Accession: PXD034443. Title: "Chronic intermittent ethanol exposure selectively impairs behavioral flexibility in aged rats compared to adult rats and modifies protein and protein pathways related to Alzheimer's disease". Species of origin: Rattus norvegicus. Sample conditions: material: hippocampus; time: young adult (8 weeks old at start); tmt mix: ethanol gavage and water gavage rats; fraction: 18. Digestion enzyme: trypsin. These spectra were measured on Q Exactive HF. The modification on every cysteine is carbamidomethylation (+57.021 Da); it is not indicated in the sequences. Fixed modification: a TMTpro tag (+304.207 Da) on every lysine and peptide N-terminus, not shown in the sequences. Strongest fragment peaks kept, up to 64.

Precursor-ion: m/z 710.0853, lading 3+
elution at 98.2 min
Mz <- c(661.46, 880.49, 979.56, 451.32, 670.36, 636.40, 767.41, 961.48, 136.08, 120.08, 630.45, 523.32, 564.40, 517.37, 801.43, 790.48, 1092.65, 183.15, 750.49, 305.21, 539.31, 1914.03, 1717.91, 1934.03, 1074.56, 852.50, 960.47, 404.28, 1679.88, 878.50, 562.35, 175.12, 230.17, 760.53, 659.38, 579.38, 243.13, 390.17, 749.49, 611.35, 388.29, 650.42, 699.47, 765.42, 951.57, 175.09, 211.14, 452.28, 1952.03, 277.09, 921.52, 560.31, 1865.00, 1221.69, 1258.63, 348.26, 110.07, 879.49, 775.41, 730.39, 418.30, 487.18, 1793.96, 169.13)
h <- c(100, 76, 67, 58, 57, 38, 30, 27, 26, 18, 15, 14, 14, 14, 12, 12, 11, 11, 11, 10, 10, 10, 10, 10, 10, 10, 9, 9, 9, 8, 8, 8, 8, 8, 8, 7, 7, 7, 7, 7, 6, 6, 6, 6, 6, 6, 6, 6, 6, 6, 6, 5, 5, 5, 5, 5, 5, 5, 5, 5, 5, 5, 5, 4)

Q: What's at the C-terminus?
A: Lysine (K)

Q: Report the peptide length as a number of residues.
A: Residues: 13.

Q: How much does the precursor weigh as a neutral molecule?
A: 2127.234 Da [(m/z − 1.00728) × 3].

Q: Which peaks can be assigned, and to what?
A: 451.32 (y1); 564.40 (y2); 661.46 (y3); 760.53 (y4); 539.31 (b2); 670.36 (b3); 767.41 (b4); 880.49 (b5); 979.56 (b6); 1092.65 (b7); 1221.69 (b8); 852.50 (a5); 951.57 (a6); 183.15 (int. PI-CO); 211.14 (int. PI); 243.13 (int. LE); 277.09 (int. EM[+15.9949]); 390.17 (int. LEM[+15.9949]); 120.08 (imm. F); 305.21 (cleaved tag)

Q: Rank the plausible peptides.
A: SFMPIVLEM[+15.9949]VPLK
How sure: confident, 99%